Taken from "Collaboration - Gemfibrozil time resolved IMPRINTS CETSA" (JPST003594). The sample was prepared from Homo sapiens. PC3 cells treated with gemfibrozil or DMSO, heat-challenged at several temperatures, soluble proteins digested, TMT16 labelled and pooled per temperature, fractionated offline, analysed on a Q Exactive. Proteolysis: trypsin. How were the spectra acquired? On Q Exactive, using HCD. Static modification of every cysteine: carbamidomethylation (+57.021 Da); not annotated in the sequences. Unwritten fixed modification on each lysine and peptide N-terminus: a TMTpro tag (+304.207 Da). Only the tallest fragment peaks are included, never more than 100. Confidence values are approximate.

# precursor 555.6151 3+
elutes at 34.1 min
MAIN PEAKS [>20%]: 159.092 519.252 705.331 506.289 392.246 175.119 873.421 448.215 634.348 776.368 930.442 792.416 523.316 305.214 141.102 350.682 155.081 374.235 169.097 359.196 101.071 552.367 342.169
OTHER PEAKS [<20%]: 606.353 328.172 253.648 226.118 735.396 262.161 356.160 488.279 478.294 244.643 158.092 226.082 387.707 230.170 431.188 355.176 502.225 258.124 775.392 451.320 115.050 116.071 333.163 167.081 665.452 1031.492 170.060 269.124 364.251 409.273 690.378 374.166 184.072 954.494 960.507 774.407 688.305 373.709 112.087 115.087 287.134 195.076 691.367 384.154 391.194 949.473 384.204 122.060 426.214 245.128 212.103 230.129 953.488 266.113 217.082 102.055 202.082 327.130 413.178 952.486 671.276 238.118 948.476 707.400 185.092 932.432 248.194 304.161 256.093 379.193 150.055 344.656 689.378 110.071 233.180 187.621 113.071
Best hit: SNQTGPAWAGSER (confidence 99%)
Modified residues: only the fixed ones | Elemental formula: C64[13C]7H110N20[15N]2O24 | Calculated mass: 1663.8239 Da | Matched intensity: 68% | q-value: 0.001 | Protein: Eukaryotic translation initiation factor 2 subunit 2 (EIF2S2, P20042) | Location: 160-172 | Protein's organism: Homo sapiens | Observed mass: 1663.823 Da | Order not fixed by the main ion series: none
Fragment matches: 101.07: Imm-Q, 102.06: Imm-E, 112.09: Imm-R-NH3, 141.10: int PA-CO, 155.08: int GP, 158.09: y1-NH3, 159.09: Imm-W, 169.10: int PA, 175.12: y1, 217.08: int SE, 226.12: int GPA, 230.13: int AW-CO, 258.12: int AW, 287.13: y2-NH3, 304.16: y2, 305.21: tag ion, 344.66: y6-NH3++, 355.18: int PAW, 364.25: a1, 374.17: y3-NH3, 391.19: y3, 392.25: b1, 426.21: int PAWA, 431.19: y4-NH3, 448.22: y4, 478.29: a2, 488.28: b2-H2O, 502.23: y5-NH3, 506.29: b2, 519.25: y5, 606.35: a3, 634.35: b3, 688.31: y6-NH3, 705.33: y6, 707.40: a4, 735.40: b4, 774.41: b5-H2O, 775.39: b5-NH3, 776.37: y7, 792.42: b5, 873.42: y8, 930.44: y9, 960.51: b7, 1031.49: y10